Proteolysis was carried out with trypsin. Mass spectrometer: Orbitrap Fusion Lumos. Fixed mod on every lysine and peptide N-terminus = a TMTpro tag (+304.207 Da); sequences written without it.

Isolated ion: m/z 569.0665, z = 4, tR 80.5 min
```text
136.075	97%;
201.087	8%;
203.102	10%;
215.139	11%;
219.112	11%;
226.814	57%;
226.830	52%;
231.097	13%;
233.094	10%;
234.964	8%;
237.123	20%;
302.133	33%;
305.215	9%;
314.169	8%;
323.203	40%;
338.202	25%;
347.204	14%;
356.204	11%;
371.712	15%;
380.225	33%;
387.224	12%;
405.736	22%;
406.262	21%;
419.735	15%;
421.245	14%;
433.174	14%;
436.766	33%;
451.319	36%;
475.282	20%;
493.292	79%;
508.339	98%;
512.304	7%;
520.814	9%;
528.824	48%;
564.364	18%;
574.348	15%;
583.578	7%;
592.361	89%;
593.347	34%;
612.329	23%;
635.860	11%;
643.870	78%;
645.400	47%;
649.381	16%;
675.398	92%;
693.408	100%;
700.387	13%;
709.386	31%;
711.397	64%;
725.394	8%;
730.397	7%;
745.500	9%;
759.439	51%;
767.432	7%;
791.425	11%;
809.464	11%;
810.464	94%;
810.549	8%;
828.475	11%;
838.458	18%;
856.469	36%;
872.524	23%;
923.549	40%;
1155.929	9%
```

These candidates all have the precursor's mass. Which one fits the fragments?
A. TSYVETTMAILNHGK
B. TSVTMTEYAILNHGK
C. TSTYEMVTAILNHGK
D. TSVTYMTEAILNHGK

The answer is D.

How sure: firm, 99%
Peak assignments:
693.41  b4
508.34  y2
136.08  immonium Y
675.40  b4-H2O
592.36  b3
493.29  b2
643.87  y9++
759.44  y4
528.82  y7++
645.40  y3
323.20  y3++
451.32  y1
856.47  b5
593.35  y8++
436.77  y5++
302.13  int TEA
380.23  y4++
709.39  y10++
872.52  y5
406.26  b1
475.28  b2-H2O
838.46  b5-H2O
564.36  a3
371.71  y4-NH3++
574.35  b3-H2O
433.17  int MTEA
231.10  int TE
700.39  y10-H2O++
828.48  a5
203.10  int TE-CO
233.09  int MT
305.22  tag ion
314.17  int EAI
201.09  int EA